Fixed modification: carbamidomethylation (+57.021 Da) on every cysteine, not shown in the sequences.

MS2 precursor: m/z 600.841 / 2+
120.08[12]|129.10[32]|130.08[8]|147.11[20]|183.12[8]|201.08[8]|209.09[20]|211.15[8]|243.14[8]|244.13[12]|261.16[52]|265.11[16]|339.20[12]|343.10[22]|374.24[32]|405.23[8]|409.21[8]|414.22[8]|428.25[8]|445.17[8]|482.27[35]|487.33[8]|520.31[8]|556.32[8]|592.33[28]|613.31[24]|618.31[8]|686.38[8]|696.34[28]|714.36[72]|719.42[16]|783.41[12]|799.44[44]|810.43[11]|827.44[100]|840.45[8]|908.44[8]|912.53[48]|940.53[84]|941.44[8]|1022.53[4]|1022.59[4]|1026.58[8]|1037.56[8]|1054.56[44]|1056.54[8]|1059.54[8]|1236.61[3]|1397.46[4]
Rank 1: RIPDMTIINK
Probability correct: 99%
Modifications: none | Formula: C52H93N15O15S | Calculated mass: 1199.6696 Da | Intensity explained: 69% | Bonds covered: 6 of 9 | From protein: UDP-glucuronate decarboxylase (LOC101500026, A0A1S2YKS4) | Species: Cicer arietinum | Precursor neutral mass: 1199.667 Da | Order taken from the database: R1-D4
Assignments: 827.44: b7 | 940.53: b8 | 714.36: b6 | 261.16: y2 | 912.53: a8 | 1054.56: b9 | 482.27: b4 | 129.10: y1-H2O | 374.24: y3 | 592.33: precursor-NH3++ | 696.34: b6-H2O | 613.31: b5 | 719.42: y6 | 244.13: y2-NH3 | 130.08: y1-NH3 | 405.23: b7-H2O++ | 409.21: y7-NH3++ | 414.22: b7++ | 445.17: internal PDMT | 487.33: y4 | 1026.58: y9-H2O | 1037.56: b9-NH3

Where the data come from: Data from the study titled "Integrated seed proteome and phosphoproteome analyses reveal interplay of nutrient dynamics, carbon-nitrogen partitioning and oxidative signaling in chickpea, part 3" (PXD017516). Species: Cicer arietinum. Protein digestion was performed with trypsin. Spectrometer: TripleTOF 6600.